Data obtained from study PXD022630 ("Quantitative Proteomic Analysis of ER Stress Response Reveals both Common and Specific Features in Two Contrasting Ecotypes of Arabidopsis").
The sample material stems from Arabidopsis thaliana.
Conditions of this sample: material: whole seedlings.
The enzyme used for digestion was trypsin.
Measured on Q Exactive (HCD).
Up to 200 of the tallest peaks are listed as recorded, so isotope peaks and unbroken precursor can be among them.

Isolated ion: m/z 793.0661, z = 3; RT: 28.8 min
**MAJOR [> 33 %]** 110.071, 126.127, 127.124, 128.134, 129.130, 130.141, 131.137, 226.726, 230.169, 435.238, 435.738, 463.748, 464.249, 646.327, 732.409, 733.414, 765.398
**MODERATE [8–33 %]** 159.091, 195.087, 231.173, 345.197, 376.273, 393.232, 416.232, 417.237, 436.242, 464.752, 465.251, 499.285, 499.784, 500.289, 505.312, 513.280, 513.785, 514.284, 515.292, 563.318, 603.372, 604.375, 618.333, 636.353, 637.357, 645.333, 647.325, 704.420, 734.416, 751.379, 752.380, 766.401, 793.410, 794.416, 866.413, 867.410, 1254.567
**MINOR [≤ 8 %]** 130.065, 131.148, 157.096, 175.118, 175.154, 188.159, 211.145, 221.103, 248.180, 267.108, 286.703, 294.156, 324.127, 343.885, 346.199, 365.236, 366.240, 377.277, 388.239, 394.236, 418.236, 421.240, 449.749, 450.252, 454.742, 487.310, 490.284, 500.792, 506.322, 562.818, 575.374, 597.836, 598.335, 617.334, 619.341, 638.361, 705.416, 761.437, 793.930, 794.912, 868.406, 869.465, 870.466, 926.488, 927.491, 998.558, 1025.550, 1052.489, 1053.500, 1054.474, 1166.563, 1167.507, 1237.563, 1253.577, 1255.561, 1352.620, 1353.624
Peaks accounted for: 376.273 is y1; 505.312 is y2; 636.353 is y3; 751.379 is y4; 866.413 is y5; 1052.489 is y6; 1253.577 is y8; 1352.620 is y9; 393.232 is b1; 490.284 is b2; 603.372 is b3; 732.409 is b4; 869.465 is b5; 435.238 is b5^2; 926.488 is b6; 463.748 is b6^2; 1025.550 is b7; 513.280 is b7^2; 562.818 is b8^2; 487.310 is y2-H2O; 618.333 is y3-H2O; 454.742 is b6-H2O^2; 365.236 is a1; 575.374 is a3; 704.420 is a4; 157.096 is GV internal; 195.087 is HG internal; 211.145 is PI internal; 267.108 is EH internal; 294.156 is HGV internal; 324.127 is EHG internal; 110.071 is imm. H; 159.091 is imm. W; 230.169 is tag ion; 126.127 is tag reporter; 127.124 is tag reporter; 128.134 is tag reporter; 129.130 is tag reporter; 130.141 is tag reporter; 131.137 is tag reporter; 131.148 is tag reporter; 231.173 is tag ion+i; 366.240 is a1+i; 377.277 is y1+i; 394.236 is b1+i; 435.738 is b5^2+i; 436.242 is b5^2+2i; 464.249 is b6^2+i; 464.752 is b6^2+2i; 465.251 is b6^2+3i; 506.322 is y2+i; 513.785 is b7^2+i; 514.284 is b7^2+2i; 604.375 is b3+i; 619.341 is y3-H2O+i; 637.357 is y3+i; 638.361 is y3+2i; 705.416 is a4+i; 733.414 is b4+i; 734.416 is b4+2i; 752.380 is y4+i; 867.410 is y5+i; 868.406 is y5+2i; 870.466 is b5+i; 927.491 is b6+i; 1053.500 is y6+i; 1353.624 is y9+i
Peptide: [+229.1629]-YPIEHGVVSNWDDMEK[+229.1629] (confidence 99%)
PTMs: a TMT 6/10/11-plex tag on the N-terminus and a TMT 6/10/11-plex tag on K16 | Calculated mass: 2376.1826 Da | Precursor mass error: -2.6 ppm | Backbone bonds with an ion: 14 of 15 | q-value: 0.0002 | Neutral mass: 2376.176 Da | Order taken from the database: S9-N10